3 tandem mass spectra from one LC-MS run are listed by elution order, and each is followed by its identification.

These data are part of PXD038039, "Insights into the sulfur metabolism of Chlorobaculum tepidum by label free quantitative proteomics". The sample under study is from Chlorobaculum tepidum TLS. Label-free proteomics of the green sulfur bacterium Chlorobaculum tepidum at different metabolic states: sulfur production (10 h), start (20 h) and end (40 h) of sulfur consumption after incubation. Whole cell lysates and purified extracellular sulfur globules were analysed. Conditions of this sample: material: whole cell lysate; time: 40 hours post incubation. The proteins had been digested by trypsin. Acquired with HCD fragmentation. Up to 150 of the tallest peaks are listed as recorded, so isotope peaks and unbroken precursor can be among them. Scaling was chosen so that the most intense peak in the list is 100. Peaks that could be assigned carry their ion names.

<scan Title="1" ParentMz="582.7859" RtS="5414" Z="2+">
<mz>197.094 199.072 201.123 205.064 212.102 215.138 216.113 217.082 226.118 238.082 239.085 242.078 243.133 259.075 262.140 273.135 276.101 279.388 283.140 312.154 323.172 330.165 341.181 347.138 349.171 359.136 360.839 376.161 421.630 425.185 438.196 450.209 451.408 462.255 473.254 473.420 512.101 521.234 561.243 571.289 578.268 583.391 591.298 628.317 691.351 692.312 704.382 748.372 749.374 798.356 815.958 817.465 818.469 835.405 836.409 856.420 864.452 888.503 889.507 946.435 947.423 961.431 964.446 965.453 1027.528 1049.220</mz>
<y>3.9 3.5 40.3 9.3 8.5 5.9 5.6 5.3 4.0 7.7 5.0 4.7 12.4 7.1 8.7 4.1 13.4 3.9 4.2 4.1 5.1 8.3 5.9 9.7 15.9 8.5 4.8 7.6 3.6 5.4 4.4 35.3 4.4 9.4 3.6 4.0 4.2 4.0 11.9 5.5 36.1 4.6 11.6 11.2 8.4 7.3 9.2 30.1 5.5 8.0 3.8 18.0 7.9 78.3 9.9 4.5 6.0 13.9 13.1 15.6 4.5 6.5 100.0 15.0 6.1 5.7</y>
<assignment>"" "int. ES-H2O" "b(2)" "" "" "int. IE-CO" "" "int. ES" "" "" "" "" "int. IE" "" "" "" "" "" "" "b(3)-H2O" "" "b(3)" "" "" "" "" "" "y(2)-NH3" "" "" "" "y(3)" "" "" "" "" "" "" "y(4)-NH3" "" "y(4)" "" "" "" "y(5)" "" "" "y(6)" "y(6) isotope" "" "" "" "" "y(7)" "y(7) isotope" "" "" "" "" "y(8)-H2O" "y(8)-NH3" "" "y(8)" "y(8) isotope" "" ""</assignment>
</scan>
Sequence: SIESGLQGW[Dioxidation]R
How sure: strong, 85%
Bonds covered: 6 of 9
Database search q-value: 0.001
Observed mass: 1163.557 Da
Stretches of unproven order: S1-I2, G8-R10

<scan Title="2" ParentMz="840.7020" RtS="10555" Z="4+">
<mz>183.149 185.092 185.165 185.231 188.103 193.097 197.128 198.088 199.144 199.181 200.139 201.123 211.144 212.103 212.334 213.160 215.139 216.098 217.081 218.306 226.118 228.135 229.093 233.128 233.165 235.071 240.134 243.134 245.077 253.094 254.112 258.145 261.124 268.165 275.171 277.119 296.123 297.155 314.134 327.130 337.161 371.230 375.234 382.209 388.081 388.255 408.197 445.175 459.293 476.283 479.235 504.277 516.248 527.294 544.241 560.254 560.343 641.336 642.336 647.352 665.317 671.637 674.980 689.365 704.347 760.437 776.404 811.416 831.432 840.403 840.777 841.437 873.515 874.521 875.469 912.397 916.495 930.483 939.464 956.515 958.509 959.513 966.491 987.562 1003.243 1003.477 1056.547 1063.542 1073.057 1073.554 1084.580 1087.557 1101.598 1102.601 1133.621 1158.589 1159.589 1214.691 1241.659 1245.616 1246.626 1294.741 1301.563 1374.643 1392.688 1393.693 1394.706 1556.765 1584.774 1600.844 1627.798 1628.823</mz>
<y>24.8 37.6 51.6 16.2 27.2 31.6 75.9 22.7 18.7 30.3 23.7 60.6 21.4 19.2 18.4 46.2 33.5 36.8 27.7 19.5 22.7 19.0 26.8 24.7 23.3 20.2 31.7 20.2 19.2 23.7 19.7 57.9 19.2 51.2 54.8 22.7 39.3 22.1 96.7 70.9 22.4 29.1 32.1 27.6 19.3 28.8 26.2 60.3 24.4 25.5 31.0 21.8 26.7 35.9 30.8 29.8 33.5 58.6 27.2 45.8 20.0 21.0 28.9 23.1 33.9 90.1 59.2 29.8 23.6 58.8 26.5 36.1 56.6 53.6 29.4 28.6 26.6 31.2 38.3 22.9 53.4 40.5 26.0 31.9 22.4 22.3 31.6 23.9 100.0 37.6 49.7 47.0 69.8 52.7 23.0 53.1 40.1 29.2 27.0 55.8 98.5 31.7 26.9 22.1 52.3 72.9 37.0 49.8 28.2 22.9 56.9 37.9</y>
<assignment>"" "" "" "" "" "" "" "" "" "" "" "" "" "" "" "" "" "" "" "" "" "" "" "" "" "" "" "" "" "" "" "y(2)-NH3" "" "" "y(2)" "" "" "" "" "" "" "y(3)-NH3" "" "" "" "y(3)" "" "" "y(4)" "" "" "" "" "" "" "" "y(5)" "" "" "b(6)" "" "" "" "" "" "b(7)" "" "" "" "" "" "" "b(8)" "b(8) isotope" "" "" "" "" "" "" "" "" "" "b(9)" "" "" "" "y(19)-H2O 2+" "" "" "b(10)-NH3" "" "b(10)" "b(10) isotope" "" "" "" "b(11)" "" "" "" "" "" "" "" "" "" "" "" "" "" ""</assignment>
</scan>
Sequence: KIGQGYLINNLPSEMVEESKFHALVTALQK selected as M+2
How sure: strong, 90%
Bonds covered: 10 of 29
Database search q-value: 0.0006
Observed mass: 3358.779 Da (M+2 peak)
Stretches of unproven order: K1-Y6, P12-V25, Q29-K30

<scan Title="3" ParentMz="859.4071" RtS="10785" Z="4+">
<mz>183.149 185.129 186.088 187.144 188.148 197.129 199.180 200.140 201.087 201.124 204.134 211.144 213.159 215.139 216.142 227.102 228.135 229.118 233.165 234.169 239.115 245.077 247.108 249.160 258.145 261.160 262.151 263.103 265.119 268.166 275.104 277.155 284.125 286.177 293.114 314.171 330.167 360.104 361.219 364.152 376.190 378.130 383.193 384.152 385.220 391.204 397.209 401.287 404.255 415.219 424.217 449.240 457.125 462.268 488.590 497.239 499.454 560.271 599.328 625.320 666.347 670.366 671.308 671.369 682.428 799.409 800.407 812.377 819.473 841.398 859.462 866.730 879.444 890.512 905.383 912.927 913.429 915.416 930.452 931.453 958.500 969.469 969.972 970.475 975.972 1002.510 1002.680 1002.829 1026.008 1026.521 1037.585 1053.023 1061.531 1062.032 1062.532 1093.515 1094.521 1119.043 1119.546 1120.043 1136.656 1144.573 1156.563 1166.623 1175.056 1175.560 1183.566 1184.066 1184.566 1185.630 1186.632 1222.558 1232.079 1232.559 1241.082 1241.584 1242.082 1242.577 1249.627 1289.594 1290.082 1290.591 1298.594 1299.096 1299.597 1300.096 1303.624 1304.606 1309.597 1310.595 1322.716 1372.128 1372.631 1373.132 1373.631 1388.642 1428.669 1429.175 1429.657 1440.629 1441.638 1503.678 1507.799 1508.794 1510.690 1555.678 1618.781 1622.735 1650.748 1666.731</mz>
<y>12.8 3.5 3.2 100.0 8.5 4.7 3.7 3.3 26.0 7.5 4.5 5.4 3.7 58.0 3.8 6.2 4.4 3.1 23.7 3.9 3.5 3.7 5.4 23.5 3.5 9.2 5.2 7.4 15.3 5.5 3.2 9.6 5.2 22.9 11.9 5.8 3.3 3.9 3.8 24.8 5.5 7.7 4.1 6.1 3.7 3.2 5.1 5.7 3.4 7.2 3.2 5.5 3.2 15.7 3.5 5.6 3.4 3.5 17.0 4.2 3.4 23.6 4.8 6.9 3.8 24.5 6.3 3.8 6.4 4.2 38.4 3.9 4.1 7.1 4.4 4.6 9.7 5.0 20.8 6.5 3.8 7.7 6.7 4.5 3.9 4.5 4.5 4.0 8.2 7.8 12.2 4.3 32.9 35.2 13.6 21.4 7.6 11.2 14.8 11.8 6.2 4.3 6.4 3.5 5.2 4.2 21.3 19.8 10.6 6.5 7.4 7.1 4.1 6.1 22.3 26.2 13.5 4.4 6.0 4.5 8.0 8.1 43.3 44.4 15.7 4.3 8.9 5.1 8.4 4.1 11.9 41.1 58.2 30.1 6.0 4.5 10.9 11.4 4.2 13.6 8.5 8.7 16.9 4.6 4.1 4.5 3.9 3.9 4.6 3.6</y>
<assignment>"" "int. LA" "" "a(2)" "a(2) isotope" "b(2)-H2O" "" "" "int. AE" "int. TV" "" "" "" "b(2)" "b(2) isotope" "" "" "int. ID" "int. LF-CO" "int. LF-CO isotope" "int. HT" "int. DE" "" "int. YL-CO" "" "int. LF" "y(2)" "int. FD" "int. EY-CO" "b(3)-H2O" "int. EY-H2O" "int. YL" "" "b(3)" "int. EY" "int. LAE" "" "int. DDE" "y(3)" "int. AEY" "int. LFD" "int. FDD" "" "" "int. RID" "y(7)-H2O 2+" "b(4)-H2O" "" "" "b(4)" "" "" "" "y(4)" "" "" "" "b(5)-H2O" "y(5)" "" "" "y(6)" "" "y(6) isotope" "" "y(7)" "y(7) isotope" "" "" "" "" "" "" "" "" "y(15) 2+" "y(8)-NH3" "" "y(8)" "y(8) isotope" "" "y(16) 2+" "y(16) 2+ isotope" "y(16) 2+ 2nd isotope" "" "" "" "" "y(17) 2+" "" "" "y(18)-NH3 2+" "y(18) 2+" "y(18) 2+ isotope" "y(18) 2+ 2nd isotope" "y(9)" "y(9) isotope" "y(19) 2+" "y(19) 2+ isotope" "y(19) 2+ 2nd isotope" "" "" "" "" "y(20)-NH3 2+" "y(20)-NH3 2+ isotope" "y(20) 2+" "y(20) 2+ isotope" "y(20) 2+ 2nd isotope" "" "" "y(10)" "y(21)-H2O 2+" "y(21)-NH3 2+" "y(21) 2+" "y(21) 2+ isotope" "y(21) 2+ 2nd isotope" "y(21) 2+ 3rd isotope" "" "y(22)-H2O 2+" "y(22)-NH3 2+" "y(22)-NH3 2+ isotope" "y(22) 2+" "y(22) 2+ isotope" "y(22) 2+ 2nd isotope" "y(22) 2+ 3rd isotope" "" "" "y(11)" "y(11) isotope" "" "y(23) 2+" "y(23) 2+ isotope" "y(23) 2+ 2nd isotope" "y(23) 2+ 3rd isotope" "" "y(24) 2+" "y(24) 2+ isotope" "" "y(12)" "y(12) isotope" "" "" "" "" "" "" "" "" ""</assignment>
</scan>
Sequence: TLAEYLFDDEDALIRIDMSEYMEAHTVSR selected as M+1
How sure: very strong, 99%
Bonds covered: 24 of 28
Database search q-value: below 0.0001
Observed mass: 3433.599 Da (M+1 peak)
Stretches of unproven order: T1-L2, R15-D17, S28-R29